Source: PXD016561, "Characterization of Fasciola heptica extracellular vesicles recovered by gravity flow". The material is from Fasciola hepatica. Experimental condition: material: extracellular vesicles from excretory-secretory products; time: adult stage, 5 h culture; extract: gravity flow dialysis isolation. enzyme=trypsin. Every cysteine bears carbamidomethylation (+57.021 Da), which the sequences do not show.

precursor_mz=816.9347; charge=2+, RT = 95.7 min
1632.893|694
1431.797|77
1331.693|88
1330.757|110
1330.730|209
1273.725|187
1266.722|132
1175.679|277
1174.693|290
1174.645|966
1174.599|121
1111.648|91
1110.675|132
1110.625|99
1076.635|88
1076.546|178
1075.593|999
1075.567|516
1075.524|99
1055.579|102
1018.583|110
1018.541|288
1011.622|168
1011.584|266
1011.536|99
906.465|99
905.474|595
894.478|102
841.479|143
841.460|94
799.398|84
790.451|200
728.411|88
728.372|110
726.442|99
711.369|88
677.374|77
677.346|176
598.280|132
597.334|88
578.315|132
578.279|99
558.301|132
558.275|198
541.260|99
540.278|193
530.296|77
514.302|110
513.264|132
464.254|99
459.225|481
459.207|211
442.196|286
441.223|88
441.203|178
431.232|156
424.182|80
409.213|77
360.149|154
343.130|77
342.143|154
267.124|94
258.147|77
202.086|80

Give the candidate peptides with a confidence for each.
#1 NSTGVVGIDLVNGM[Oxidation]IK (almost certain, 99%)

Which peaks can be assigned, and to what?
202.086 b2
258.147 internal-TGV
342.143 b4-H2O
343.130 b4-NH3
360.149 b4
441.203 b5-H2O
442.196 b5-NH3
459.225 b5
464.254 y4
514.302 y5-CH4SO
540.278 b6-H2O
541.260 b6-NH3
598.280 b7-NH3
677.374 y6
711.369 b8-NH3
790.451 y7
841.479 y8-CH4SO
905.474 y8
1011.584 y10-CH4SO
1018.541 y9
1055.579 b11
1075.593 y10
1174.645 y11
1273.725 y12
1330.730 y13
1431.797 y14

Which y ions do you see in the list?
y4, y6, y7, y8, y9, y10, y11, y12, y13 and y14.

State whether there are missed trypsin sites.
No missed sites.

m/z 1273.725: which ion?
m/z: 1273.725 | Ion: y12 | Description: the last 12 residues (VVGIDLVNGMIK), charge 1+

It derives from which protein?
Syntenin-1 (D915_004089, A0A4E0RZZ4), residues 36 to 51.